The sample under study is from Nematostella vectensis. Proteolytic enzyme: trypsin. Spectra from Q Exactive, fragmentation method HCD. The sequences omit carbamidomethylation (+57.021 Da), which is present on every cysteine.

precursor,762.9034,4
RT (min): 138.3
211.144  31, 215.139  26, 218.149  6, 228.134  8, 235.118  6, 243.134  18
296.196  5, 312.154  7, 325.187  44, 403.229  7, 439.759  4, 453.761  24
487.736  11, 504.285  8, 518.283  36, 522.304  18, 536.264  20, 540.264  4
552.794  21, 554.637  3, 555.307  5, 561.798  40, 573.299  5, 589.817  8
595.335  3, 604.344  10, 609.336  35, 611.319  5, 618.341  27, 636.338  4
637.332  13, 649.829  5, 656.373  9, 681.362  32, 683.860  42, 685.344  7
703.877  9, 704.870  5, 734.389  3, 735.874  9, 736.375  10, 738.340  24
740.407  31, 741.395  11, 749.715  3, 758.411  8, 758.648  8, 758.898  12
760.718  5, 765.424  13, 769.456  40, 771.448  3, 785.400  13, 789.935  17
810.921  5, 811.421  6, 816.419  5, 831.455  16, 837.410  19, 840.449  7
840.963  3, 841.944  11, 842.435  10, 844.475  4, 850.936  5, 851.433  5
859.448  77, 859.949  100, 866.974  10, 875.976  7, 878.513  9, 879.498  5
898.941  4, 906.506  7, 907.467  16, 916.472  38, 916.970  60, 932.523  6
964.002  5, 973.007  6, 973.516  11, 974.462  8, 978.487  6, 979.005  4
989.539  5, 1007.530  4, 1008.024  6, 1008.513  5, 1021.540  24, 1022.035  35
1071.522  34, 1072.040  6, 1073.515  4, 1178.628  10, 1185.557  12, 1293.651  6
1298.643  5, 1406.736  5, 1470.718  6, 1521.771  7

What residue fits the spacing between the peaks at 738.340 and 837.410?
gap=99.070; residue=valine (V); residue mass=99.068

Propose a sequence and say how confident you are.
DRISALLHESLMLVTALNPHVGYDNAAK
Est. probability: 0.99

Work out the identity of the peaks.
218.15 y2, 228.13 int LN, 235.12 int PH, 325.19 int LNP, 403.23 y4, 453.76 b8++, 487.74 y9++, 518.28 b9++, 536.26 y10++, 552.79 b10-H2O++, 561.80 b10++, 609.34 b11-H2O++, 618.34 b11++, 649.83 y12++, 656.37 b6, 683.86 b12++, 685.34 y13++, 735.87 y14++, 736.38 y14++ 13C, 738.34 y7, 740.41 b13++, 758.41 precursor-H2O++++, 758.65 precursor-NH3++++, 758.90 precursor-NH3++++ 13C, 760.72 y21+++, 769.46 b7, 785.40 y15++, 789.94 b14++, 831.46 b15-H2O++, 837.41 y8, 840.45 b15++, 841.94 y16++, 866.97 b16-H2O++, 875.98 b16++, 898.94 y17-NH3++, 906.51 b8, 907.47 y17++, 932.52 b17++, 964.00 y18++, 974.46 y9, 989.54 b18++, 1007.53 y19++, 1008.02 y19++ 13C, 1071.52 y10, 1072.04 y20++, 1185.56 y11, 1298.64 y12, 1470.72 y14
Probably mixed in: LEPLNPVDLDNWIKDYALR [z=3] - 243.13 b2, 522.30 y4, 637.33 y5, 765.42 y6, 878.51 y7, 1178.63 y9, 1293.65 y10, 1406.74 y11, 1521.77 y12